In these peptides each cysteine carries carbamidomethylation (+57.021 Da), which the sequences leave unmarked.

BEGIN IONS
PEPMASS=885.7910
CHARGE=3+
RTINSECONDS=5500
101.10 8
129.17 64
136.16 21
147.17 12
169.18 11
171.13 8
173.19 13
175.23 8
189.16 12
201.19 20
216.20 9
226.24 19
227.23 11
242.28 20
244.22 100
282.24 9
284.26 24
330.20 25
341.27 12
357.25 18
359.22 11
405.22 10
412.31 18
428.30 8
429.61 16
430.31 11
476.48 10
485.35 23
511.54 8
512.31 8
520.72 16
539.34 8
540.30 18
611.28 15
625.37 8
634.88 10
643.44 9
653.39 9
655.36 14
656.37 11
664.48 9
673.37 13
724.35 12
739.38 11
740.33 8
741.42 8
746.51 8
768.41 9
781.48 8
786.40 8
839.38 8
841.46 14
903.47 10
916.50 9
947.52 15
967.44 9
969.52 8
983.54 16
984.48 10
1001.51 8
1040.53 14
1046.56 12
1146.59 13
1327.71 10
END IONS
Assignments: nothing assigned
First choice: not identified
Neutral mass: 2654.351 Da

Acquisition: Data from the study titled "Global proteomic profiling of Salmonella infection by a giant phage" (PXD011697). Organism of origin: Salmonella phage SPN3US. Conditions of this sample: material: cells; medium: M9CA medium with glucose. Digestion of the proteins employed trypsin. The data come from Orbitrap Fusion Lumos. Low-resolution MS/MS; allow 0.5 m/z on fragment masses.